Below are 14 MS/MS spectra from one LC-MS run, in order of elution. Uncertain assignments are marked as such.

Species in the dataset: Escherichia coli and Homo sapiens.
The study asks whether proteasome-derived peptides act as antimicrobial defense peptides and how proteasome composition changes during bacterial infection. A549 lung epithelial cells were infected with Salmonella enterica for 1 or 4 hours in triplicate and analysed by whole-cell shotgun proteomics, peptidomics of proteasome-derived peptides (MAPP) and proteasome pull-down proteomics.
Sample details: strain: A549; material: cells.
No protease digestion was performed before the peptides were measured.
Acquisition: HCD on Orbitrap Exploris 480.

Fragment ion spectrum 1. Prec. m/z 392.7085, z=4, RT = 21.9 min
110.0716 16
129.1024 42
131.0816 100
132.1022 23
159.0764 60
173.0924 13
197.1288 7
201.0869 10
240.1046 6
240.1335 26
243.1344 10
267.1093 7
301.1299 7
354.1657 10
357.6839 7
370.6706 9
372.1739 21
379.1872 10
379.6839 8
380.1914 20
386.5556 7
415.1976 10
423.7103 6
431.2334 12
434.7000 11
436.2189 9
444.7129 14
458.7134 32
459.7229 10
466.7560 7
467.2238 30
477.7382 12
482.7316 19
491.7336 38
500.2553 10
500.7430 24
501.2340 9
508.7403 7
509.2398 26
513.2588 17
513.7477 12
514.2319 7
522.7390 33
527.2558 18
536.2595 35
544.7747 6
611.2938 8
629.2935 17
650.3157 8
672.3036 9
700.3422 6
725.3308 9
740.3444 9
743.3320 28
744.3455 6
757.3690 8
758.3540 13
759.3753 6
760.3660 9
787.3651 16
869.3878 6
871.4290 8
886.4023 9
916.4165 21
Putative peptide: no confident match
Measured neutral mass: 1566.805 Da

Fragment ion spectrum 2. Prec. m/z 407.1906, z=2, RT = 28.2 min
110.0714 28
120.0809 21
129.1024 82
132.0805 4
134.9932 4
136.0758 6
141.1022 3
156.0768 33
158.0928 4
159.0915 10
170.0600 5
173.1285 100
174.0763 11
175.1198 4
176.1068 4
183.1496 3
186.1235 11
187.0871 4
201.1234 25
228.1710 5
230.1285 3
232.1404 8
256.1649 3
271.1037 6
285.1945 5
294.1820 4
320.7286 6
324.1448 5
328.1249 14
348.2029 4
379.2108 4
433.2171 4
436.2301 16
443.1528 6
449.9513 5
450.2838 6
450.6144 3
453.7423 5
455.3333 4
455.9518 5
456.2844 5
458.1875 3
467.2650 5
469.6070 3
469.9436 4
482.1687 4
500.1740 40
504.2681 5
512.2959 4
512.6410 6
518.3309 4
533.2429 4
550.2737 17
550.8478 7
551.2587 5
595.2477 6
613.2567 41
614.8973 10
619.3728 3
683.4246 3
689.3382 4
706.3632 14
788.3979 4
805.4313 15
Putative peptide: SLLGDGDH
P(correct): 98%
Error: +0.2 ppm | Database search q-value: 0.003 | Protein match: Isoamyl acetate-hydrolyzing esterase 1 homolog (IAH1, Q2TAA2) | Measured neutral mass: 812.367 Da
Identified fragments: 173.1285 = a(2) | 613.2567 = y(6) | 500.1740 = y(5) | 156.0768 = y(1) | 110.0714 = imm(H) | 201.1234 = b(2) | 328.1249 = y(3) | 443.1528 = y(4) | 595.2477 = y(6)-H2O | 271.1037 = y(2)
Another precursor seems to contribute: GKVKVGVNGFGR [z=3] - 175.1198 = y(1) | 186.1235 = b(2) | 232.1404 = y(2) | 285.1945 = b(3) | 379.2108 = y(3) | 436.2301 = y(4) | 550.2737 = y(5) | 706.3632 = y(7) | 805.4313 = y(8)

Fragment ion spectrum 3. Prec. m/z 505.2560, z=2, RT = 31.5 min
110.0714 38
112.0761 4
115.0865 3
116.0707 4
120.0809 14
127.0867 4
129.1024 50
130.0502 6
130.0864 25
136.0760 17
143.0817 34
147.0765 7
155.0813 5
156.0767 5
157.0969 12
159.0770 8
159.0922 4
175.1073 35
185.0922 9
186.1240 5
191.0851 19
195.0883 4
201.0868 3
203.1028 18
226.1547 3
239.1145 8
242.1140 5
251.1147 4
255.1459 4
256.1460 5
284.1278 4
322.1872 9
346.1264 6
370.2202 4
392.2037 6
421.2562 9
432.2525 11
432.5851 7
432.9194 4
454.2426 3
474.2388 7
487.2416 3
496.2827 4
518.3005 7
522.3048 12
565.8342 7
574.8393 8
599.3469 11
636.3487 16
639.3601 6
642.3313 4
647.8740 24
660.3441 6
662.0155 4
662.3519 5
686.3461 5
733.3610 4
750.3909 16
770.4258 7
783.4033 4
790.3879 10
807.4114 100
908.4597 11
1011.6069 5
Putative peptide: TTGNNTVRF
P(correct): 99%
Error: -1.4 ppm | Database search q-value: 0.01 | Protein match: Ubiquitin-conjugating enzyme E2 Z (UBE2Z, Q9H832) | Measured neutral mass: 1008.497 Da
Identified fragments: 807.4114 = y(7) | 175.1073 = a(2) | 203.1028 = b(2) | 750.3909 = y(6) | 636.3487 = y(5) | 120.0809 = imm(F) | 522.3048 = y(4) | 908.4597 = y(8) | 790.3879 = y(7)-NH3 | 322.1872 = y(2) | 185.0922 = b(2)-H2O | 421.2562 = y(3) | 242.1140 = b(3)-H2O | 733.3610 = y(6)-NH3

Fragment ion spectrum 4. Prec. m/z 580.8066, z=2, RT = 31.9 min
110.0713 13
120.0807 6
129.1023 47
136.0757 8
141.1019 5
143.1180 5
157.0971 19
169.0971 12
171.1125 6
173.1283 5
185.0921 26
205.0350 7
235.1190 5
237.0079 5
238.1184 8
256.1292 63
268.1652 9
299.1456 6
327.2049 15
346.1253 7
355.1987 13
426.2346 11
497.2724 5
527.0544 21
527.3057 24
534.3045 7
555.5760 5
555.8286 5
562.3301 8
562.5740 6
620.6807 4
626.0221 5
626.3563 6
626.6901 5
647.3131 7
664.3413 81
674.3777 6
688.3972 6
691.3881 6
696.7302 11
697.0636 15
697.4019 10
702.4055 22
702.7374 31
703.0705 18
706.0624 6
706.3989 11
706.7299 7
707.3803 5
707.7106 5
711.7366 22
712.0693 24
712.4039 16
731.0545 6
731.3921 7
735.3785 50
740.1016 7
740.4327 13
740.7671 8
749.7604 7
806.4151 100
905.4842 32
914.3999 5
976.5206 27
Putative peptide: SPAVAAPAYSRA
P(correct): 90%
Error: +0.1 ppm | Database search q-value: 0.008 | Protein match: Heat shock protein beta-1 (HSPB1, P04792) | Measured neutral mass: 1159.599 Da
Identified fragments: 806.4151 = y(8) | 664.3413 = y(6) | 256.1292 = b(3) | 735.3785 = y(7) | 905.4842 = y(9) | 976.5206 = y(10) | 185.0921 = b(2) | 157.0971 = a(2) | 327.2049 = a(4) | 355.1987 = b(4) | 169.0971 = PA internal | 426.2346 = b(5) | 268.1652 = PAV internal | 238.1184 = b(3)-H2O | 136.0757 = imm(Y) | 647.3131 = y(6)-NH3 | 171.1125 = AV internal | 141.1019 = PA-CO internal | 497.2724 = b(6) | 143.1180 = AV-CO internal

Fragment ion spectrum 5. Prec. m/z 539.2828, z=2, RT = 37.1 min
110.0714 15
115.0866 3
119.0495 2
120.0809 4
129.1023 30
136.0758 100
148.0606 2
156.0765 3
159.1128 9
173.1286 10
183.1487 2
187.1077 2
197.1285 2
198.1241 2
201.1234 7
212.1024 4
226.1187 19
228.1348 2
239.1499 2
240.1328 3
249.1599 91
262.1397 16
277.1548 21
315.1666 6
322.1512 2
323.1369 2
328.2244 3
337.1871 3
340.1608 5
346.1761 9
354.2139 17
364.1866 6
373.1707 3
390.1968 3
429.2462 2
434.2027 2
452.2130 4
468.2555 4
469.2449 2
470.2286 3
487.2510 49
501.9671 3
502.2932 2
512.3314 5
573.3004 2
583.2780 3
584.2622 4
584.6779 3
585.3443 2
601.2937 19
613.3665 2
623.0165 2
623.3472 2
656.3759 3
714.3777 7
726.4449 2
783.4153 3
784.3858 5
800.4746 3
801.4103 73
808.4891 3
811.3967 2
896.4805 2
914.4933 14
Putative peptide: unknown
Measured neutral mass: 1076.551 Da

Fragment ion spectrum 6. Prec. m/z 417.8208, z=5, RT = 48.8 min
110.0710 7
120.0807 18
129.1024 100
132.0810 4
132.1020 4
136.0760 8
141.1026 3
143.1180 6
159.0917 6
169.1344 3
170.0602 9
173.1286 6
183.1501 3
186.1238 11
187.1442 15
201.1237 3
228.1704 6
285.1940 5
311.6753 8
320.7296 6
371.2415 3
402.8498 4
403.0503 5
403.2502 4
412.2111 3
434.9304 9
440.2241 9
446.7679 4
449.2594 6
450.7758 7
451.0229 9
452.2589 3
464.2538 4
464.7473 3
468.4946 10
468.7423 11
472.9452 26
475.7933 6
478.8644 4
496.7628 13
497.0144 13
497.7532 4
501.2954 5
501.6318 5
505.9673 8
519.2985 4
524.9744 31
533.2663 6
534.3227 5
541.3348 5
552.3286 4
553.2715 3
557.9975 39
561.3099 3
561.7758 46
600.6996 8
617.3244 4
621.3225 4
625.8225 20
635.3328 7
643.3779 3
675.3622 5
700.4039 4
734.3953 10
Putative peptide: TIRMSFVKGWGAEYRRQ
P(correct): 90%
Error: -3.0 ppm | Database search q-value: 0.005 | Measured neutral mass: 2084.068 Da
Identified fragments: 561.7758 = y(9)++ | 625.8225 = y(10)++ | 120.0807 = imm(F) | 187.1442 = a(2) | 186.1238 = b(3)++ | 440.2241 = y(7)++ | 136.0760 = imm(Y) | 311.6753 = y(4)++ | 159.0917 = imm(W) | 533.2663 = y(8)++ | 675.3622 = y(11)++ | 285.1940 = VKG internal | 371.2415 = b(3)

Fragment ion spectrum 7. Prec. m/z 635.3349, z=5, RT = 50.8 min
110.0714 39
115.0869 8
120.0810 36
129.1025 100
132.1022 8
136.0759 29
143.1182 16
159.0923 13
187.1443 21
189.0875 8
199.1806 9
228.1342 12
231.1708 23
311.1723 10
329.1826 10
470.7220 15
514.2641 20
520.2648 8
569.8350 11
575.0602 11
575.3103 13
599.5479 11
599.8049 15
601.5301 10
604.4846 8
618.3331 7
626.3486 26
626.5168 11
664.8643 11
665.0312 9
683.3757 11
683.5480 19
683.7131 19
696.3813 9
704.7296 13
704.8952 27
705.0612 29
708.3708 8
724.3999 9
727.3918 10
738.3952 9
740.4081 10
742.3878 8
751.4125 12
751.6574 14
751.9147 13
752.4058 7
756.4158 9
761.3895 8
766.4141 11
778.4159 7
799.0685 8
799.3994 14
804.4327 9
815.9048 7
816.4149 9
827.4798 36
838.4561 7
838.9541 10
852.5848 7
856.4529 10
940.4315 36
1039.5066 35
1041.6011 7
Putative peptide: no peptide assigned
Measured neutral mass: 3171.638 Da

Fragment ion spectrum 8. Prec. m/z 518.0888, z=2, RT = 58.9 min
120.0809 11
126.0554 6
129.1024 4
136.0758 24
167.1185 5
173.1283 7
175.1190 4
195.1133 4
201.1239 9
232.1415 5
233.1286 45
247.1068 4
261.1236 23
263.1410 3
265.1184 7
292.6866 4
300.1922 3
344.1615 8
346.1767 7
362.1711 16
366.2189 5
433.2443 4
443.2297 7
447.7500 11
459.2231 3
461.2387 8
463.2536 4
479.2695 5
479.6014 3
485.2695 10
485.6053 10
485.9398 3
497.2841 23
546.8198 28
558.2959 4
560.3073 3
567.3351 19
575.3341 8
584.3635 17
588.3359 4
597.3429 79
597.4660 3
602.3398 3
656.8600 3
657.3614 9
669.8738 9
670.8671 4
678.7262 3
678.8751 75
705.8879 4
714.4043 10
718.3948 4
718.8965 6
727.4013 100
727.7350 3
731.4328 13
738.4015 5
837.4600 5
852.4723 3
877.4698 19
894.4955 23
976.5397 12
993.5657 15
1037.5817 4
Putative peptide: not identified
Measured neutral mass: 1034.163 Da

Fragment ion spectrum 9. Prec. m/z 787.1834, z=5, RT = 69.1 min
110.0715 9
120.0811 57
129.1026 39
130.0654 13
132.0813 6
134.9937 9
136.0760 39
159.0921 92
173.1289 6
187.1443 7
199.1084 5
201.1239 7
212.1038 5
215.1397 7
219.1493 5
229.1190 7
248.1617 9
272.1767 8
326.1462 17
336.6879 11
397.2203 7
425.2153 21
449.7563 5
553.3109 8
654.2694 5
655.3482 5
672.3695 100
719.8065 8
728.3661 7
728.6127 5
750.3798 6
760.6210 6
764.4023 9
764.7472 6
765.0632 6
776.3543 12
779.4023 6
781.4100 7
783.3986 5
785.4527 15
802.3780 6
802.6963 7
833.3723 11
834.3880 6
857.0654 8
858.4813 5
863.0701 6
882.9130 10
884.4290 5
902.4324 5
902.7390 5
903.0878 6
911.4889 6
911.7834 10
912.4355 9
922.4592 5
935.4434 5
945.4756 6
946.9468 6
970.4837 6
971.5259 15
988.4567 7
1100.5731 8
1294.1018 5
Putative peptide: no confident match
Measured neutral mass: 3930.881 Da

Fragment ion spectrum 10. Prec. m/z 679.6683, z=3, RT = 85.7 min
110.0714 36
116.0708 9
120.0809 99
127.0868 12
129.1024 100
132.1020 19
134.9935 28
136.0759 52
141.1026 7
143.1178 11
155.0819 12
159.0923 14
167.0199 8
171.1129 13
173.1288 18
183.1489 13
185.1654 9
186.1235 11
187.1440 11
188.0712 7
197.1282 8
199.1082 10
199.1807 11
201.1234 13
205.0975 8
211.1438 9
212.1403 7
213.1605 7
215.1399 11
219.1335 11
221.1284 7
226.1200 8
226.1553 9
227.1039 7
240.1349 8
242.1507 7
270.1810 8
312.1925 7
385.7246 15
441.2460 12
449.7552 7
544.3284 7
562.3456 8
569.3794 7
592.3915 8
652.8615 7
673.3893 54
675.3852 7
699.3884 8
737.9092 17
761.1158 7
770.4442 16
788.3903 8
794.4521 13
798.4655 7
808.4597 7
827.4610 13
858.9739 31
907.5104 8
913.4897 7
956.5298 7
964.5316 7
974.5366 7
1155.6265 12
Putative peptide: unidentified
Measured neutral mass: 2035.983 Da

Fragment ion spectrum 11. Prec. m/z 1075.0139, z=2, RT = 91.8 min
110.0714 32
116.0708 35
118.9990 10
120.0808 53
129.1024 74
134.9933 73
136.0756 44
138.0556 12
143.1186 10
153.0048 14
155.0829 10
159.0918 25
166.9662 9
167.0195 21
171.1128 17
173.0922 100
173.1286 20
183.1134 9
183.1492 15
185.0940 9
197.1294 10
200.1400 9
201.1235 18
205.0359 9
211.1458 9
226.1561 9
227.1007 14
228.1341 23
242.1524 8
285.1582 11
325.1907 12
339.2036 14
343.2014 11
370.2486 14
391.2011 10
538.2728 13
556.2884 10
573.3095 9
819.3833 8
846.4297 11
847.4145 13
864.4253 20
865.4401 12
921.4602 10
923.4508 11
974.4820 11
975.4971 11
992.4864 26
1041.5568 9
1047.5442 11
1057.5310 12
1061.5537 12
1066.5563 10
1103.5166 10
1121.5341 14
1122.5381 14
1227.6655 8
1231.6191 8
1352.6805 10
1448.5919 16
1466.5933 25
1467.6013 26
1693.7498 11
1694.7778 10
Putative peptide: QPISFSGFGAEDDDLGGLGLGP
P(correct): 90%
Error: +5.6 ppm | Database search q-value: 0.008 | Protein match: DNA polymerase delta subunit 2 (POLD2, P49005) | Measured neutral mass: 2148.013 Da
Identified fragments: 173.0922 = y(2) | 120.0808 = imm(F) | 116.0708 = y(1) | 1467.6013 = b(14) iso1 | 992.4864 = b(10) | 1466.5933 = b(14) | 228.1341 = LGG internal | 864.4253 = b(8) | 1448.5919 = b(14)-H2O | 339.2036 = b(3) | 1122.5381 = b(11) iso1 | 1121.5341 = b(11) | 847.4145 = b(8)-NH3 | 325.1907 = y(4)-H2O | 1693.7498 = b(17) | 846.4297 = b(8)-H2O | 974.4820 = b(10)-H2O | 285.1582 = GGLG internal | 343.2014 = y(4) | 155.0829 = y(2)-H2O | 1103.5166 = b(11)-H2O | 921.4602 = b(9) | 573.3095 = b(5)

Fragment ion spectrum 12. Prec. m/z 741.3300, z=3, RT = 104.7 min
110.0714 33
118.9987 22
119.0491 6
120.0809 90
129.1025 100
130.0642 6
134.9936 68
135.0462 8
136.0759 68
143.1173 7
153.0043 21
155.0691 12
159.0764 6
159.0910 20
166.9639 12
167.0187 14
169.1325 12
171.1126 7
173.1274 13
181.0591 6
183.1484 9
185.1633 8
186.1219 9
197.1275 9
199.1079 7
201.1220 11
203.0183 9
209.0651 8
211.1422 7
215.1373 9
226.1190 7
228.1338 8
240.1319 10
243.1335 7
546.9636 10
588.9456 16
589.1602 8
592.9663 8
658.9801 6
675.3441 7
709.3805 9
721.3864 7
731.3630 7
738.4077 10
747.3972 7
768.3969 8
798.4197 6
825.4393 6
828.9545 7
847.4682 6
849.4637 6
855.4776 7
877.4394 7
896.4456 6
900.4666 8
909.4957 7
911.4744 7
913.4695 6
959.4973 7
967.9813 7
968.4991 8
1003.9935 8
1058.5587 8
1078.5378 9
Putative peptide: none found
Measured neutral mass: 2220.968 Da

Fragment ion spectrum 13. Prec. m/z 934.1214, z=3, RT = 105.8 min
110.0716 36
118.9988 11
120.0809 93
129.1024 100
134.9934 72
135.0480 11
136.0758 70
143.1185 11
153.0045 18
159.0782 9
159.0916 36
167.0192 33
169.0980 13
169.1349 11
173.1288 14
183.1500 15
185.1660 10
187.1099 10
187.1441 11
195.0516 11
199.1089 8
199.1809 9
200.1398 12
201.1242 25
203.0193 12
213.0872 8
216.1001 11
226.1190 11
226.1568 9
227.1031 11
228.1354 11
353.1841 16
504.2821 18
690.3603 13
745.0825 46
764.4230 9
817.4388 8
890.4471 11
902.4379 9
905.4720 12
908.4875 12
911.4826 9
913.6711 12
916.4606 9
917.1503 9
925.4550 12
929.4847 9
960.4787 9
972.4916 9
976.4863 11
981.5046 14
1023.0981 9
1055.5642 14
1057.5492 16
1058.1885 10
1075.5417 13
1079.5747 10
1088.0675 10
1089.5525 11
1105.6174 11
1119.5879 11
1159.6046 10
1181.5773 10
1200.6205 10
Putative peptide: no peptide assigned
Measured neutral mass: 2799.342 Da

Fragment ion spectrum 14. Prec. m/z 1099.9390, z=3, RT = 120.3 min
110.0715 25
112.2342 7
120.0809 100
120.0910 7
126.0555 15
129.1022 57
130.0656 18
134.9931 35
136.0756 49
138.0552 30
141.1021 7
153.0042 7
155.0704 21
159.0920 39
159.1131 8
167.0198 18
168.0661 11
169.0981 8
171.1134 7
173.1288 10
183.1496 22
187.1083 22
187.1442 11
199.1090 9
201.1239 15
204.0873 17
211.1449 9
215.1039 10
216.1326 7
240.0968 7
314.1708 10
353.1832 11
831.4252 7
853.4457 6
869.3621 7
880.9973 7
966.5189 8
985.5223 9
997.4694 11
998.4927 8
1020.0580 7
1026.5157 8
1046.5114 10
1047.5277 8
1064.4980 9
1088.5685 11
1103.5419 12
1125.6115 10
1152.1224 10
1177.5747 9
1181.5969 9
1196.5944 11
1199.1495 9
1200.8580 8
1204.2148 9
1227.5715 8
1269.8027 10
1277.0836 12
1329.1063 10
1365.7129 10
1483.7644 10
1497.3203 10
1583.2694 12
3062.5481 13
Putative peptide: unknown
Measured neutral mass: 3296.795 Da